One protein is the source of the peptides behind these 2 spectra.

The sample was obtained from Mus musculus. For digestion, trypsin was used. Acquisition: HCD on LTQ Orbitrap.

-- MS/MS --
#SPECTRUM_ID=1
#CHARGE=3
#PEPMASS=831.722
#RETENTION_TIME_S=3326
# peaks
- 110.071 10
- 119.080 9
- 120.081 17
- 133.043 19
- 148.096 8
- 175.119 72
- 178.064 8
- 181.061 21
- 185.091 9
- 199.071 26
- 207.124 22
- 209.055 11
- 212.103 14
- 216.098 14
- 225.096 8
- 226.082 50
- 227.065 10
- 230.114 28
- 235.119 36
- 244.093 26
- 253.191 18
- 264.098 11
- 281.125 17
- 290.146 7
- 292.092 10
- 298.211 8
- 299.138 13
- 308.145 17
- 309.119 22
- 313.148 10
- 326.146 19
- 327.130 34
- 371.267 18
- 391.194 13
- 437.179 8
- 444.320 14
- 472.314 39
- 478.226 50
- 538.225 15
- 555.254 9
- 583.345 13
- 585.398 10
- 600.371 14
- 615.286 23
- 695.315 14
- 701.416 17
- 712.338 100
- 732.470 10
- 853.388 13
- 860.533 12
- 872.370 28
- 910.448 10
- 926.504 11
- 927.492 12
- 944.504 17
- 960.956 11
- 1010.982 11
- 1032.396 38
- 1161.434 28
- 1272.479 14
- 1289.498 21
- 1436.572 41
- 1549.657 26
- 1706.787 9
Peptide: ENTQTTIK[Dimethyl]LFQEC[Carbamidomethyl]C[Carbamidomethyl]PHSTDR (confidence 0.90)
Peaks accounted for: imm(H) 110.07, imm(F) 120.08, imm(C(cam)) 133.04, y1 175.12, internal-PH-CO 207.12, internal-TQ-H2O 212.10, a2 216.10, internal-HS 225.10, b2-H2O 226.08, b2-NH3 227.07, internal-TQ 230.11, internal-PH 235.12, b2 244.09, y2 290.15, y5-H2O++ 299.14, y5++ 308.15, internal-HST 326.15, b3-H2O 327.13, internal-TIK[Dimethyl] 371.27, y3 391.19, internal-TTIK[Dimethyl] 472.31, y4 478.23, internal-PHSTD 538.23, y5 615.29, y6-NH3 695.32, y6 712.34, y13++ 853.39, y7 872.37, b8-H2O 926.50, b8-NH3 927.49, b8 944.50, y16++ 1010.98, y8 1032.40, y9 1161.43, y10-NH3 1272.48, y10 1289.50, y11 1436.57, y12 1549.66

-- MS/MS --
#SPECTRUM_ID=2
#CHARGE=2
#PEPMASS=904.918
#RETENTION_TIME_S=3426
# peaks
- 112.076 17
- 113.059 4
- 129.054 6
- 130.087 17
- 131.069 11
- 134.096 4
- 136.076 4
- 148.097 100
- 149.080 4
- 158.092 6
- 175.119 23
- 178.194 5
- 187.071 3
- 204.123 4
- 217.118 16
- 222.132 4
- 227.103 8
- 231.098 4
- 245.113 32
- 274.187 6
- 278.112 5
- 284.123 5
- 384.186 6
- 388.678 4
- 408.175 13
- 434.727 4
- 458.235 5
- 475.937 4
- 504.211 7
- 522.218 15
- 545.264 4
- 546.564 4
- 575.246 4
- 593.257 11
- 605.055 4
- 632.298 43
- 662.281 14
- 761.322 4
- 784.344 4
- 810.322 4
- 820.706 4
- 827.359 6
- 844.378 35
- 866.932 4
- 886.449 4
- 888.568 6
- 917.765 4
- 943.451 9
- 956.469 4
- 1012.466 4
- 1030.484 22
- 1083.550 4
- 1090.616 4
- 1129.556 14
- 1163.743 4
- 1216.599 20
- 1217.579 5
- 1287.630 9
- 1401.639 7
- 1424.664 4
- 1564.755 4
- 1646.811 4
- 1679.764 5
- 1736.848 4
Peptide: [Dimethyl]-TDYNASVSVPDSSGPER (confidence 0.90)
Peaks accounted for: b1 130.09, imm(Y) 136.08, y1-NH3 158.09, y1 175.12, a2 217.12, b2-H2O 227.10, b2 245.11, internal-YN 278.11, internal-GPE 284.12, y3-NH3 384.19, b3 408.18, y4 458.24, b4-H2O 504.21, b4 522.22, y5 545.26, b5-H2O 575.25, b5 593.26, y6 632.30, b6-H2O 662.28, y8-NH3 827.36, y8 844.38, y9 943.45, y10-H2O 1012.47, y10 1030.48, y11 1129.56, y12 1216.60, y13 1287.63, y14 1401.64, y16 1679.76

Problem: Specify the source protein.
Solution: Heterogeneous nuclear ribonucleoprotein K (Hnrnpk, P61979).

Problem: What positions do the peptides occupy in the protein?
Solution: TDYNASVSVPDSSGPER (70-86), ENTQTTIKLFQECCPHSTDR (172-191).

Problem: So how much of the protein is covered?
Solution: The peptides include 37 of the 463 residues of the protein (8%).